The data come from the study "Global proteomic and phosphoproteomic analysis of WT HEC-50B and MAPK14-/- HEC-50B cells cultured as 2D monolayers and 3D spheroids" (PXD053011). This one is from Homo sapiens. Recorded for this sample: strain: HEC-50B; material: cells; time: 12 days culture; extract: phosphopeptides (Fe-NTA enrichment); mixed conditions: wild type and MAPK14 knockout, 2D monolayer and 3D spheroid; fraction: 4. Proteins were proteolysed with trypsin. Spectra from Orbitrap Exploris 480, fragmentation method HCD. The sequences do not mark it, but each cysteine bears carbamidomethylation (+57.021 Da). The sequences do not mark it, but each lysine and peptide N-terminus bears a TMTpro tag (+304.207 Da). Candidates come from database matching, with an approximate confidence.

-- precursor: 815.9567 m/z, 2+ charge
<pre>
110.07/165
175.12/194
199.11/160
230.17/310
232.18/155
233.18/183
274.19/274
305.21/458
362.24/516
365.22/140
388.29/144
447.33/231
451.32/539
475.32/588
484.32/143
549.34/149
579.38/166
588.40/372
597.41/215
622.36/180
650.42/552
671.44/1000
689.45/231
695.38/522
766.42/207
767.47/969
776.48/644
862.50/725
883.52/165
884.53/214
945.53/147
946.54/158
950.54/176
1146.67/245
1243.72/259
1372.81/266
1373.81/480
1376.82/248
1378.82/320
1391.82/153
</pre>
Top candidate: GLLT(+79.97)PDAQK
Conf.: almost certain
Molecular formula: C57[13C]14H122N13[15N]4O23P
Calculated mass: 1629.8988 Da
Explained intensity: 43%
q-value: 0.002
From protein: C-Jun-amino-terminal kinase-interacting protein 4 (SPAG9, O60271)
Protein positions: 214-222
Organism: Homo sapiens
Observed mass: 1629.899 Da
Cleavage: one end was not made by the enzyme
Residues the ladder does not order: P5-D6
Ion assignments:
| m/z | ion |
|---|---|
| 305.21 | cleaved tag |
| 362.24 | b1 |
| 447.33 | a2 |
| 451.32 | y1 |
| 475.32 | b2 |
| 579.38 | y2 |
| 588.40 | b3 |
| 650.42 | y3 |
| 671.44 | b4-H3PO4 |
| 862.50 | y5 |
| 883.52 | b6-H3PO4 |
| 945.53 | y6-H3PO4 |
| 946.54 | y6-H3PO4 isotope |